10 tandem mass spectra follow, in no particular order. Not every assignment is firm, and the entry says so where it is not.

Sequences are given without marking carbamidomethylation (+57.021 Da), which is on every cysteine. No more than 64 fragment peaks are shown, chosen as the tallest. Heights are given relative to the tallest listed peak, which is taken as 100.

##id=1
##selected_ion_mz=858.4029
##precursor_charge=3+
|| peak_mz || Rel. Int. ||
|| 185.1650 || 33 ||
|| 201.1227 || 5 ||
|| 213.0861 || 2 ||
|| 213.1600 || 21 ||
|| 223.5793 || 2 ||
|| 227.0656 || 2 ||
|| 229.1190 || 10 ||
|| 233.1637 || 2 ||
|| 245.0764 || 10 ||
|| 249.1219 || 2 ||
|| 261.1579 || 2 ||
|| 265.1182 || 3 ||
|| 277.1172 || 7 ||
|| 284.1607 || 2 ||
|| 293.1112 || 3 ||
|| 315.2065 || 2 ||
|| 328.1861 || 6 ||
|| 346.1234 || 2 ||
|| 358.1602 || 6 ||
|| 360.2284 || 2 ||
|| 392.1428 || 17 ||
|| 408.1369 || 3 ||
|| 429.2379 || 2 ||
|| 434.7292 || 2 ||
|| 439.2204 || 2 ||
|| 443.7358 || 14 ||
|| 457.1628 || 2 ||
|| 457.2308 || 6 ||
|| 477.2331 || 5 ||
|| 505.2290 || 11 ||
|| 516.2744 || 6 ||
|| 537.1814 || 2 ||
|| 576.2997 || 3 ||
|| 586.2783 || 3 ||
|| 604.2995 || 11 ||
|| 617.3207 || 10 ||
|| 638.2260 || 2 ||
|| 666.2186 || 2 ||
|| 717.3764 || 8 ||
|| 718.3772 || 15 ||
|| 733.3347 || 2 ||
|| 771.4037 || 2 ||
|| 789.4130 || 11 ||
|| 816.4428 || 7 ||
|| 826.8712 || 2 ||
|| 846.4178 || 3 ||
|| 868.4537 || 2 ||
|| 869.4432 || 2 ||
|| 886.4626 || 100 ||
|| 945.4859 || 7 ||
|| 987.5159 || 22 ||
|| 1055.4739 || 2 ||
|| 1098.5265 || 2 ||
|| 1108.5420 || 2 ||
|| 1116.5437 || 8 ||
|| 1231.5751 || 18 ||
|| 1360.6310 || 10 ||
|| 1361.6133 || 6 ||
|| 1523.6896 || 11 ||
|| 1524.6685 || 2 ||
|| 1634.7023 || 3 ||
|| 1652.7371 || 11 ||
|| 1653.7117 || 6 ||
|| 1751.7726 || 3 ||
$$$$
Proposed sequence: no peptide assigned
Precursor neutral mass: 2572.187 Da

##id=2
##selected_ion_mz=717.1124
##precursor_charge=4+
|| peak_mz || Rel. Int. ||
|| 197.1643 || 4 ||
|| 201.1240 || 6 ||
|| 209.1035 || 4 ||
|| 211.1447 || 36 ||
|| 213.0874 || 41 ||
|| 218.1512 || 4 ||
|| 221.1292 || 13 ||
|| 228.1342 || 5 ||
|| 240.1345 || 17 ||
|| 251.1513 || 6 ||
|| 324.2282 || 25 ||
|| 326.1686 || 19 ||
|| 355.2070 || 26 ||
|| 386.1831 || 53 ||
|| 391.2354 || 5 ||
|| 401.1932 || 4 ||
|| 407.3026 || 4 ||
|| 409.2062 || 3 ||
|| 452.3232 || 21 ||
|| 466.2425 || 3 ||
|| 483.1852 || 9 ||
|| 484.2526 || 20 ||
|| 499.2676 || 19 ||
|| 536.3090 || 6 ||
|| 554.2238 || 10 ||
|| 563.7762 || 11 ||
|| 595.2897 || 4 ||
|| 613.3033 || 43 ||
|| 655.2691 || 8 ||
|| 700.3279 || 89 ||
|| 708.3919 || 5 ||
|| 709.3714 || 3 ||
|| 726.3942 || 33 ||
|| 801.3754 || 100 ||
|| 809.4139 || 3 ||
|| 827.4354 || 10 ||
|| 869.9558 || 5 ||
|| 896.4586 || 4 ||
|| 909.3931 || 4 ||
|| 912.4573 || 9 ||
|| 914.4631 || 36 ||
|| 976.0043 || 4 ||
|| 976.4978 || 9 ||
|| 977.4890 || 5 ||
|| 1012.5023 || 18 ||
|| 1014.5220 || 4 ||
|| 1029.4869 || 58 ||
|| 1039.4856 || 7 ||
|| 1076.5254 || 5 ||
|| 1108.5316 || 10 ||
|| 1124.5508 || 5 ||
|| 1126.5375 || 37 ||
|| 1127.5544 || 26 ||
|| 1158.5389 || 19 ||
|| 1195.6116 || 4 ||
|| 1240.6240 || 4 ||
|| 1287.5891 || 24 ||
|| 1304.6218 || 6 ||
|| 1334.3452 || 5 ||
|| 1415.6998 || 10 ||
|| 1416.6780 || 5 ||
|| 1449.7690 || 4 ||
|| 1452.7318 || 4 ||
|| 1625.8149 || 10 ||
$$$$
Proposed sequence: unidentified
Precursor neutral mass: 2864.420 Da

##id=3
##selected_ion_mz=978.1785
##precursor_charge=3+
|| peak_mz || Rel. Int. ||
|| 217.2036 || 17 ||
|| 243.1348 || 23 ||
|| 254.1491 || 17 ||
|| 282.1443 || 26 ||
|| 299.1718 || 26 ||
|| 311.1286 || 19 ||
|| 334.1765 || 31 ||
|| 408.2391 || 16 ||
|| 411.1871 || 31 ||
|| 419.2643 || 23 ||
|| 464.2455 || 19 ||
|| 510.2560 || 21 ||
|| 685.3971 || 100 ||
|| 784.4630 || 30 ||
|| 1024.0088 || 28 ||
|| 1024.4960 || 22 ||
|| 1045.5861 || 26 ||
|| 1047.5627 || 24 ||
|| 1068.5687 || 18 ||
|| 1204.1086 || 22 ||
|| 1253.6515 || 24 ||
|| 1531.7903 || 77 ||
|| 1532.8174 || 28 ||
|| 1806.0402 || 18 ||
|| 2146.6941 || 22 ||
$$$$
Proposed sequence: unknown
Precursor neutral mass: 2931.514 Da

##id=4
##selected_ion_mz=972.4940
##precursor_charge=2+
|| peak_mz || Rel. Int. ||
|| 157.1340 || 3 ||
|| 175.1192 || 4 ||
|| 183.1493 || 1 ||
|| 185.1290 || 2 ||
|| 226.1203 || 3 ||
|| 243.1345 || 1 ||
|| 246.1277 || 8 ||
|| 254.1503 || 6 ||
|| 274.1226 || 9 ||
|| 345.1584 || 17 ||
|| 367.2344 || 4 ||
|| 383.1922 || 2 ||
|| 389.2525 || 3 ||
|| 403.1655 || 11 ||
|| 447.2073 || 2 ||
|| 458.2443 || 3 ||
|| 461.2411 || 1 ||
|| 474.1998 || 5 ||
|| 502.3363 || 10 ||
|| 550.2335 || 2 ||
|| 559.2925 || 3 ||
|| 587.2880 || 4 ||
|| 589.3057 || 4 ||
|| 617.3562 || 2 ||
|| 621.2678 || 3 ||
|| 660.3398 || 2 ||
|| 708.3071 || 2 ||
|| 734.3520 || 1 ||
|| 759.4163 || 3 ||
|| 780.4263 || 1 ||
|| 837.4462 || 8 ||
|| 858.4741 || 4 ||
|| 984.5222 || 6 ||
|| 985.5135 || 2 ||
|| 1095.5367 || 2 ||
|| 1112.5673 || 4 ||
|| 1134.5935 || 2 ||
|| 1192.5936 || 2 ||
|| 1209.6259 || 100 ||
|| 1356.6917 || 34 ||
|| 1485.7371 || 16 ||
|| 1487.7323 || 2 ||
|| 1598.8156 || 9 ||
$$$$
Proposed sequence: unknown
Precursor neutral mass: 1942.973 Da

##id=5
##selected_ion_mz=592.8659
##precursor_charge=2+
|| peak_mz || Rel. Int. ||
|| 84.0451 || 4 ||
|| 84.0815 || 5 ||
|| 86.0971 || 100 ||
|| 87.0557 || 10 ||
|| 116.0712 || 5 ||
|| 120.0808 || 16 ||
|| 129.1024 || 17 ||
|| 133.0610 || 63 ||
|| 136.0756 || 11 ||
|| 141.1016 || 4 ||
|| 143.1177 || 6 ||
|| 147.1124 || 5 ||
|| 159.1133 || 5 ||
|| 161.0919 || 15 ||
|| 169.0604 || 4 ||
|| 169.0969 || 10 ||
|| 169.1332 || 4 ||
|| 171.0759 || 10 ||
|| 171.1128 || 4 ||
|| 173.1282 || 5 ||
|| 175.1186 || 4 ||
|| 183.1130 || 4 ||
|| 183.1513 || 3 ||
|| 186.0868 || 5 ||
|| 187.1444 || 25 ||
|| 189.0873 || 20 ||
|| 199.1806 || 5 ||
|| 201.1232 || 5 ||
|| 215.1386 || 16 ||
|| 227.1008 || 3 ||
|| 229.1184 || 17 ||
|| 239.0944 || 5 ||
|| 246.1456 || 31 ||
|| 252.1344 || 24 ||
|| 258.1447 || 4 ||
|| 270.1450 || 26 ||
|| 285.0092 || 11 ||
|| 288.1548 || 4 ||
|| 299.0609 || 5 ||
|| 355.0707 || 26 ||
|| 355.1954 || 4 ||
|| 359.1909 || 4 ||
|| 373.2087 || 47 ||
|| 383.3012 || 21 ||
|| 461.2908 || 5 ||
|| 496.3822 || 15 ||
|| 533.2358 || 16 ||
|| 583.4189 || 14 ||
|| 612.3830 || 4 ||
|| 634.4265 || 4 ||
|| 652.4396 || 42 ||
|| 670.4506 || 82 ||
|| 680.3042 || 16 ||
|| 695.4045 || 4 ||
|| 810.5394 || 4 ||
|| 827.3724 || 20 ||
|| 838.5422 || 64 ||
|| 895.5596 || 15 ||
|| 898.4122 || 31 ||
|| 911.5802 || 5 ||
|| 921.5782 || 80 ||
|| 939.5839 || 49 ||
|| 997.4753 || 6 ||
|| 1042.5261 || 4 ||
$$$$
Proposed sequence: not identified
Precursor neutral mass: 1183.717 Da

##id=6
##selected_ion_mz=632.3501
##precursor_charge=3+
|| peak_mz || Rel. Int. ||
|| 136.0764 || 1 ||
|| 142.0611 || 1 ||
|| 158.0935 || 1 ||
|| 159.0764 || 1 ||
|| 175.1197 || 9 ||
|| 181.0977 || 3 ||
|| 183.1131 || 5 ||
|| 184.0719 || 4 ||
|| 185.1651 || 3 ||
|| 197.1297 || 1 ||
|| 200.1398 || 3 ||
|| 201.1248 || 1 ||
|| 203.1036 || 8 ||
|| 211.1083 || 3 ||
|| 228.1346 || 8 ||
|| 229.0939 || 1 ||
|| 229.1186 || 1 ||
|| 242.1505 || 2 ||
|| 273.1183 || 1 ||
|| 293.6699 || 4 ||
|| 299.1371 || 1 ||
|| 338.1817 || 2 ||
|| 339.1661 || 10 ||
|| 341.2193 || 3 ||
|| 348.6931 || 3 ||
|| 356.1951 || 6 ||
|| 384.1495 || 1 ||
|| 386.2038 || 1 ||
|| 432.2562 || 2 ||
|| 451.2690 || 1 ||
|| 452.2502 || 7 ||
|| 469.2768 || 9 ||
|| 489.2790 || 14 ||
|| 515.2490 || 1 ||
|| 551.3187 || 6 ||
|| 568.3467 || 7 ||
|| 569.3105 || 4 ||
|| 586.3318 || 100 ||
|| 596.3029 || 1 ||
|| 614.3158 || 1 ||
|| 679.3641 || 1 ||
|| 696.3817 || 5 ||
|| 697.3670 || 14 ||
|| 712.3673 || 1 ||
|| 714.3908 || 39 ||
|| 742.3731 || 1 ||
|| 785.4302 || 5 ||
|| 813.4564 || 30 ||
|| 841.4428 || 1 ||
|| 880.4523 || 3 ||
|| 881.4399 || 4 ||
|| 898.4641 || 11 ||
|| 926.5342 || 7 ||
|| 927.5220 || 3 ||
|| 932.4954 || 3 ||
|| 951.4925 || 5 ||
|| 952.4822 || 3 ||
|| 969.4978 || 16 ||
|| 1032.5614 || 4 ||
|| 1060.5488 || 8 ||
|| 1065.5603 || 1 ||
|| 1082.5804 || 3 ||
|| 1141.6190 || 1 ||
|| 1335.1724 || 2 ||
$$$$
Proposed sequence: no peptide assigned
Precursor neutral mass: 1894.028 Da

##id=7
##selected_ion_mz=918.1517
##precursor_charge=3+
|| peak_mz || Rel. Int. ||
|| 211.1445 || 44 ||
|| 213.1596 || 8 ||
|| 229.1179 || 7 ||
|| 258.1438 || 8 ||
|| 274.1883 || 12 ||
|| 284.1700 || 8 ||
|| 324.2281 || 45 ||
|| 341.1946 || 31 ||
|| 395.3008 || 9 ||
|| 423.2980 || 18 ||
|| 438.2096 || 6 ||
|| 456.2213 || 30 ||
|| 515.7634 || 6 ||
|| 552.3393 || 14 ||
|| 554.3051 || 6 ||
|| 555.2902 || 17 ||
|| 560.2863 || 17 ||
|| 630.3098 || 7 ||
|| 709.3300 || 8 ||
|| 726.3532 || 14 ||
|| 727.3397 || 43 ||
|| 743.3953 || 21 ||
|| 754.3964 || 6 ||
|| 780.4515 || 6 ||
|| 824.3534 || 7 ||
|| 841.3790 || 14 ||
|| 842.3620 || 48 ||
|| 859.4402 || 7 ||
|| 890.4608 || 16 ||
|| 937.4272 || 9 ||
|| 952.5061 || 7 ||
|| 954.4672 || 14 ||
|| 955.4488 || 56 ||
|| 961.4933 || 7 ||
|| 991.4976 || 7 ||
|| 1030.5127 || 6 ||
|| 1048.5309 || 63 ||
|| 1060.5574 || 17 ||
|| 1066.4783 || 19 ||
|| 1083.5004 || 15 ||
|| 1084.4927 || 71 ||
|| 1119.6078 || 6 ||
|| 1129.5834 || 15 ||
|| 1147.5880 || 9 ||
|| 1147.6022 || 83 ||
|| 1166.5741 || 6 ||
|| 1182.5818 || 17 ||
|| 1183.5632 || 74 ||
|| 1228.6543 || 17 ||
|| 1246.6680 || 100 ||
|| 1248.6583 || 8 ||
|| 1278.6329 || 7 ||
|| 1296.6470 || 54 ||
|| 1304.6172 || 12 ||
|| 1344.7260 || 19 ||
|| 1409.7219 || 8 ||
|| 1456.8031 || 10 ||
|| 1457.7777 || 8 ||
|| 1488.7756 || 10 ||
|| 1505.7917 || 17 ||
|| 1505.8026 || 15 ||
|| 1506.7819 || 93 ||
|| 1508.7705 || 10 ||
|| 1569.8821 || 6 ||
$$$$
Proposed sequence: no peptide assigned
Precursor neutral mass: 2751.433 Da

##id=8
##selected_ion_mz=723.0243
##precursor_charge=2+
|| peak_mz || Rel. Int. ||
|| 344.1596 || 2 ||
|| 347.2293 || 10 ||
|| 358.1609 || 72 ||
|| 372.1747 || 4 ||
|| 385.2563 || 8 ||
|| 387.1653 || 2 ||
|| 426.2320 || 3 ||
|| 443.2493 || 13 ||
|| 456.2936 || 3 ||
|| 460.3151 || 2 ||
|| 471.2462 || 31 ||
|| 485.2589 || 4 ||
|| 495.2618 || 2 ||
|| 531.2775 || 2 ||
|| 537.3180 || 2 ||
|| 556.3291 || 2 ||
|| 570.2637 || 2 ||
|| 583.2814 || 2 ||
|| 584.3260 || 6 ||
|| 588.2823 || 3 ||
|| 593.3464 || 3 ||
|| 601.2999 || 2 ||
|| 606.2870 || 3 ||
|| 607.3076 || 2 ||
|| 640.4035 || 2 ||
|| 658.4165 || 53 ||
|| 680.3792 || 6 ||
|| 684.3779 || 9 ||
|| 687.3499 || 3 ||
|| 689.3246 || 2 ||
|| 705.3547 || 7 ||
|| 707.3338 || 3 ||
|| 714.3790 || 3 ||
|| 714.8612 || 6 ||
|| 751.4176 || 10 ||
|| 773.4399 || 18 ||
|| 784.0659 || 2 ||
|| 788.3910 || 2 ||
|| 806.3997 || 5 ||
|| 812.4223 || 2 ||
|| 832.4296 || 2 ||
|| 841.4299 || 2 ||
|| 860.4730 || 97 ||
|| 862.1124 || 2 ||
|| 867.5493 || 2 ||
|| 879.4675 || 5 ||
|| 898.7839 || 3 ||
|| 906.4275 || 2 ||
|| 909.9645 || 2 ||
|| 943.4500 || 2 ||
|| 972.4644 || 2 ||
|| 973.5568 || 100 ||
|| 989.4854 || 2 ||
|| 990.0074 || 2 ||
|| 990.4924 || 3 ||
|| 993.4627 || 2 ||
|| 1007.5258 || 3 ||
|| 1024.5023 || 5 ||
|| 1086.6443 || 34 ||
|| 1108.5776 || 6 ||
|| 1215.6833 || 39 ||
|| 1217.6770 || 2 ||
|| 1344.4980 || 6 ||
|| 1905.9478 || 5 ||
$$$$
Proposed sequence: unidentified
Precursor neutral mass: 1444.034 Da

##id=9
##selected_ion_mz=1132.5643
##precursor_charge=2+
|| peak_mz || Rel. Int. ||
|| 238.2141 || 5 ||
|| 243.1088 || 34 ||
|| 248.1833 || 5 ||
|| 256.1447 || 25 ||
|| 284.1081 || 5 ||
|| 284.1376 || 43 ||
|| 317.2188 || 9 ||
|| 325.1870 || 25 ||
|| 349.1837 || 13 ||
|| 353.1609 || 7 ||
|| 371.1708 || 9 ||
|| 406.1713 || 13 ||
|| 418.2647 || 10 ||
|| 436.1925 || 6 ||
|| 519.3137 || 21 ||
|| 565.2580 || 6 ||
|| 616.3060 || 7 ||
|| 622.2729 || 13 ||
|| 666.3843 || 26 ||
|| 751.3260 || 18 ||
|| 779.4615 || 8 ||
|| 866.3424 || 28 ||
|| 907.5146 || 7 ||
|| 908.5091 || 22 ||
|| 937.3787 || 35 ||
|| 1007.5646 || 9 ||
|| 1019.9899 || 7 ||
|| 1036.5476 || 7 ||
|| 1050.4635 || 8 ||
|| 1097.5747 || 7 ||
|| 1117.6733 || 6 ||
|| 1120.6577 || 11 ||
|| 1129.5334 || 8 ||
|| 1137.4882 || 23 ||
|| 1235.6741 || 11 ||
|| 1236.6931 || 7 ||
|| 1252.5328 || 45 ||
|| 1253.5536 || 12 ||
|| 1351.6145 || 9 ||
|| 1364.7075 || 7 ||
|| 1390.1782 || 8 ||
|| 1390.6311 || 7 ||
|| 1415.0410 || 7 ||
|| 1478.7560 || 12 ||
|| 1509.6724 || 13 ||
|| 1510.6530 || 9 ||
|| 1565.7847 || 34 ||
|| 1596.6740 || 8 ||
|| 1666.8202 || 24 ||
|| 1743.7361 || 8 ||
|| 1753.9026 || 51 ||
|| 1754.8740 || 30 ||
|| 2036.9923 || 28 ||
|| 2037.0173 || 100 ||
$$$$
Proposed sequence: none found
Precursor neutral mass: 2263.114 Da

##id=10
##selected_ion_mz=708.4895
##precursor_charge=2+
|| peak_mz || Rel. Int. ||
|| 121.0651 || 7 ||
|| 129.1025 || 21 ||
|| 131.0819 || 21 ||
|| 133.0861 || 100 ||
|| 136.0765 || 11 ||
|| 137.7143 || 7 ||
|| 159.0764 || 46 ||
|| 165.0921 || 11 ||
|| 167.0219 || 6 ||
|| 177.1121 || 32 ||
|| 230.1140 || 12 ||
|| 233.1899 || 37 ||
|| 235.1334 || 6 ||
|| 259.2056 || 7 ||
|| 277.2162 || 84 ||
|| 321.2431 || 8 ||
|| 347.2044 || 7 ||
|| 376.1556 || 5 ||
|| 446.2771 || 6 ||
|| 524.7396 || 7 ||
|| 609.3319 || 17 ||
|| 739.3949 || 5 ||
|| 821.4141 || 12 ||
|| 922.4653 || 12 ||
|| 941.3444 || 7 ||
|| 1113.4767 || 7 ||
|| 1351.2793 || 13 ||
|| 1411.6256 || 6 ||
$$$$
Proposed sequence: no peptide assigned
Precursor neutral mass: 1414.964 Da

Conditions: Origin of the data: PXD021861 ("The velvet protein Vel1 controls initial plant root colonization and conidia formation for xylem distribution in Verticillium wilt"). The sample derives from Verticillium dahliae JR2. Protein digestion was performed with trypsin. Spectra from Q Exactive HF. Processing: isotope clusters collapsed and converted to charge 1; other peaks left as measured.